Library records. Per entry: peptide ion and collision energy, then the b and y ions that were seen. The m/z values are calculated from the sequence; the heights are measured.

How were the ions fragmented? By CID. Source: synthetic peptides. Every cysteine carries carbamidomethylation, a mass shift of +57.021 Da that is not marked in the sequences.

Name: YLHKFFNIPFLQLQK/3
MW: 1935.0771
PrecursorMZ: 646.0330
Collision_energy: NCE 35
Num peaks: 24
277.15 2 b2
388.26 1 y3
414.21 3 b3
437.26 50 y7++
475.75 5 b7++
493.81 4 y8++
516.31 4 y4
532.29 71 b8++
580.82 7 b9++
629.40 9 y5
654.35 1 b10++
689.38 1 b5
710.89 6 b11++
761.94 6 y12++
774.92 3 b12++
776.47 9 y6
830.47 27 y13++
831.46 12 b13++
836.45 3 b6
873.52 100 y7
887.01 2 y14++
895.49 9 b14++
950.49 3 b7
1063.57 27 b8

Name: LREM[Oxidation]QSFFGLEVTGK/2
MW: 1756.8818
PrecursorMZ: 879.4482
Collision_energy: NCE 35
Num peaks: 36
270.19 6 b2
305.18 53 y3
399.24 9 b3
404.25 56 y4
499.27 6 y9++
528.25 3 b8++
533.29 50 y5
542.79 6 y10++
546.27 12 b4
556.76 9 b9++
606.82 3 y11++
613.31 15 b10++
646.38 24 y6
674.33 15 b5
677.83 21 b11++
703.40 68 y7
727.36 12 b12++
744.86 9 y13++
761.36 21 b6
777.88 18 b13++
806.40 26 b14++
822.91 12 y14++
850.47 91 y8
908.43 50 b7
997.54 24 y9
1055.50 79 b8
1084.57 32 y10
1112.52 32 b9
1212.63 6 y11
1225.60 82 b10
1354.65 100 b11
1359.66 12 y12
1453.71 94 b12
1488.70 9 y13
1554.76 41 b13
1611.78 32 b14

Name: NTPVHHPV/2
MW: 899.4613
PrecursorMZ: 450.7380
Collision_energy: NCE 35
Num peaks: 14
215.14 30 y2
216.10 10 b2
275.14 4 b5++
294.67 1 y5++
343.67 100 b6++
352.20 7 y3
392.20 15 b7++
393.72 18 y7++
412.22 3 b4
489.26 13 y4
549.28 5 b5
588.33 3 y5
685.38 29 y6
686.34 31 b6

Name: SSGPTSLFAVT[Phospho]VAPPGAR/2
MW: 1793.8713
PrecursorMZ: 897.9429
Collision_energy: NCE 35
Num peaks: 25
400.23 3 y4
474.24 2 y9++
497.28 100 y5
509.76 2 y10++
517.23 1 b6
568.32 40 y6
583.29 2 y11++
630.31 3 b7
639.83 2 y12++
667.39 6 y7
683.35 2 y13++
733.87 3 y14++
777.38 5 b8
782.40 12 y15++
848.40 51 y8
854.43 6 y17++
947.47 15 y9
1018.51 10 y10
1165.58 11 y11
1227.57 6 b12
1278.66 3 y12
1298.60 21 b13
1365.69 2 y13
1395.66 1 b14
1620.77 2 b17

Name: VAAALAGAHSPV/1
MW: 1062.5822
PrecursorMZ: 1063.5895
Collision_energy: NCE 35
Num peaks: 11
439.23 2 y4
554.33 1 b7
567.29 3 y6
625.37 6 b8
638.33 3 y7
751.41 2 y8
762.43 23 b9
822.45 2 y9
849.46 100 b10
893.48 2 y10
946.51 3 b11

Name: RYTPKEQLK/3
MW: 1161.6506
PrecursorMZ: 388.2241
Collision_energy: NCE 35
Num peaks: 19
147.11 19 y1
194.63 3 y3++
259.15 2 y4++
260.20 7 y2
320.17 29 b2
323.69 7 b5++
371.73 40 y6++
388.26 2 y3
421.22 98 b3
422.25 26 y7++
452.24 10 b7++
508.78 27 b8++
517.30 100 y4
518.27 39 b4
645.39 9 y5
646.37 12 b5
742.45 5 y6
775.41 2 b6
843.49 1 y7

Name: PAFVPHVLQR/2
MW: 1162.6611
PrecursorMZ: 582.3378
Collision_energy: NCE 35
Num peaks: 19
169.10 3 b2
303.18 1 y2
316.17 25 b3
375.22 7 y6++
415.23 21 b4
416.26 8 y3
431.25 1 b8++
498.29 7 y8++
512.29 2 b5
515.33 3 y4
533.81 4 y9++
649.35 1 b6
652.39 3 y5
748.41 3 b7
749.44 100 y6
848.51 8 y7
861.50 2 b8
989.56 2 b9
995.58 5 y8

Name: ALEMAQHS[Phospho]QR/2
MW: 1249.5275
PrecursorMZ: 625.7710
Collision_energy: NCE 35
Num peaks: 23
185.13 10 b2
303.18 64 y2
314.17 23 b3
368.15 2 y5++
391.19 2 b7++
403.67 13 y6++
445.21 18 b4
469.19 55 y7++
470.18 36 y3
474.69 5 b8++
516.25 29 b5
533.71 43 y8++
538.72 6 b9++
590.25 20 y9++
607.23 100 y4
644.31 16 b6
735.29 3 y5
781.37 37 b7
806.33 37 y6
937.37 17 y7
948.36 28 b8
1066.41 5 y8
1076.42 7 b9

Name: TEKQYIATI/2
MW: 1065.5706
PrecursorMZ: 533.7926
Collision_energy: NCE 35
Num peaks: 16
231.10 12 b2
233.15 38 y2
304.19 22 y3
359.19 3 b3
382.20 1 b6++
417.27 13 y4
418.75 4 y7++
468.25 100 b8++
487.25 5 b4
580.33 4 y5
650.31 14 b5
708.39 4 y6
763.40 69 b6
834.44 69 b7
836.49 32 y7
935.48 20 b8

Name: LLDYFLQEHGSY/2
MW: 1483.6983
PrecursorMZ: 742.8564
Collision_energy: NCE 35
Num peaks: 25
227.18 12 b2
269.11 1 y2
326.13 2 y3
342.20 34 b3
463.19 12 y4
505.27 15 b4
572.26 2 y9++
580.29 2 b9++
592.24 29 y5
608.80 3 b10++
629.77 27 y10++
652.33 98 b5
686.31 7 y11++
720.29 89 y6
765.42 38 b6
833.38 72 y7
893.48 20 b7
980.45 71 y8
1022.52 9 b8
1143.51 39 y9
1159.58 11 b9
1216.60 5 b10
1258.54 100 y10
1303.63 11 b11
1371.62 2 y11

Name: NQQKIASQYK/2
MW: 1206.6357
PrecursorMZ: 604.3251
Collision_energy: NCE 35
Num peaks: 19
243.11 7 b2
310.18 5 y2
371.17 6 b3
438.23 2 y3
449.74 1 b8++
483.27 3 y8++
499.26 3 b4
525.27 14 y4
531.27 3 b9++
547.30 4 y9++
596.30 100 y5
612.35 3 b5
683.38 5 b6
709.39 24 y6
770.42 2 b7
837.48 14 y7
898.47 3 b8
965.54 13 y8
1061.54 4 b9

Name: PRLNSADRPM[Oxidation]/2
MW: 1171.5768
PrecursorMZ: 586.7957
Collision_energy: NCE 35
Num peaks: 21
254.16 20 b2
263.11 12 y2
320.18 1 b6++
367.25 2 b3
377.70 1 b7++
419.21 48 y3
455.75 57 b8++
460.22 5 y8++
481.29 6 b4
504.27 16 b9++
534.23 5 y4
538.27 8 y9++
568.32 18 b5
605.27 4 y5
639.36 5 b6
692.30 5 y6
754.38 100 b7
806.35 6 y7
910.49 5 b8
919.43 21 y8
1007.54 4 b9

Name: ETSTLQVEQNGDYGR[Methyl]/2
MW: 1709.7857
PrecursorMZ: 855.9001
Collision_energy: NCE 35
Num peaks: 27
318.13 2 b3
409.22 12 y3
419.18 3 b4
524.25 5 y4
526.24 2 y9++
532.26 5 b5
581.27 15 y5
590.27 2 y10++
646.82 5 y11++
660.32 6 b6
695.31 24 y6
697.34 7 y12++
740.85 33 y13++
759.39 17 b7
791.38 29 y14++
823.37 100 y7
888.43 9 b8
952.41 47 y8
1016.49 8 b9
1051.48 46 y9
1130.53 1 b10
1179.54 39 y10
1292.62 8 y11
1302.58 7 b12
1393.67 2 y12
1465.64 4 b13
1522.67 9 b14

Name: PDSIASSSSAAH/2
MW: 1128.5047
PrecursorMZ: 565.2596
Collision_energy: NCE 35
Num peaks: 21
213.09 14 b2
227.11 4 y2
298.15 3 y3
300.12 20 b3
385.18 21 y4
413.20 15 b4
459.22 2 y10++
472.22 14 y5
484.24 29 b5
516.73 4 y11++
559.25 20 y6
646.28 66 y7
658.30 3 b7
717.32 100 y8
745.34 2 b8
830.40 10 y9
832.37 2 b9
903.41 1 b10
917.43 25 y10
974.44 7 b11
1032.46 7 y11